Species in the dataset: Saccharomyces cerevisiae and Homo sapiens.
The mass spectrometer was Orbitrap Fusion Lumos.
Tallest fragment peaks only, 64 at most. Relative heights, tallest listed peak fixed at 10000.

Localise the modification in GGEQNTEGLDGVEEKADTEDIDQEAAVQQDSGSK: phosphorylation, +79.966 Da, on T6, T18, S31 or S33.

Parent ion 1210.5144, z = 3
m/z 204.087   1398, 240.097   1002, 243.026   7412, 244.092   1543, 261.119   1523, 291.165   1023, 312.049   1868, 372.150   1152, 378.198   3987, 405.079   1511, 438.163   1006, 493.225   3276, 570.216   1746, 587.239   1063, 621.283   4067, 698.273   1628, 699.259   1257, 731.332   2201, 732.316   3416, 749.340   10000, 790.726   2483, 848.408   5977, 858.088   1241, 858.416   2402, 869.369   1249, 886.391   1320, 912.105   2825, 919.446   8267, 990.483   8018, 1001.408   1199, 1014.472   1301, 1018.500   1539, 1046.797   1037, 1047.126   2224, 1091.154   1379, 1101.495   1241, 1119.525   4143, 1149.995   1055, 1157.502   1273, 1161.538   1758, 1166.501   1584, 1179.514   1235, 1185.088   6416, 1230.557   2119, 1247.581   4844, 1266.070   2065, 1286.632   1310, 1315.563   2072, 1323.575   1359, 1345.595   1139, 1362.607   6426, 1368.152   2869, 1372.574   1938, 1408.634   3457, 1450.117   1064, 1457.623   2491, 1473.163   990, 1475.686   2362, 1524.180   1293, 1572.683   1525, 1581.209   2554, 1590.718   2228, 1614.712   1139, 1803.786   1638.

Position of the modification: T18. Written out: GGEQNTEGLDGVEEKADT(+79.97)EDIDQEAAVQQDSGSK. Agreement with b9 at 886.391, y25(2+) at 1372.574 and y27(2+) at 1457.623 is found for T18 but not for T6. The fragment evidence, y7 at 749.340, y9 at 919.446 and y10 at 990.483, agrees with T18 but not with S31. T18 fits y7 at 749.340, y9 at 919.446 and y10 at 990.483; the alternative, S33, fails to.

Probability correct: 0.99
What each peak is:
b3	244.092
y3	291.165
b4	372.150
y4	378.198
y5	493.225
b6-17	570.216
b6	587.239
y6	621.283
b7-18	698.273
b7-17	699.259
y7-18	731.332
y7-17	732.316
y7	749.340
y8	848.408
b9	886.391
y9	919.446
y10	990.483
b10	1001.408
y11	1119.525
b12	1157.502
y12-17	1230.557
y12	1247.581
y24-98(2+)	1266.070
y25-98(2+)	1323.575
y13	1362.607
y25(2+)	1372.574
y27-98(2+)	1408.634
y27(2+)	1457.623
y28-98(2+)	1473.163
y14	1475.686
y15	1590.718
b16	1614.712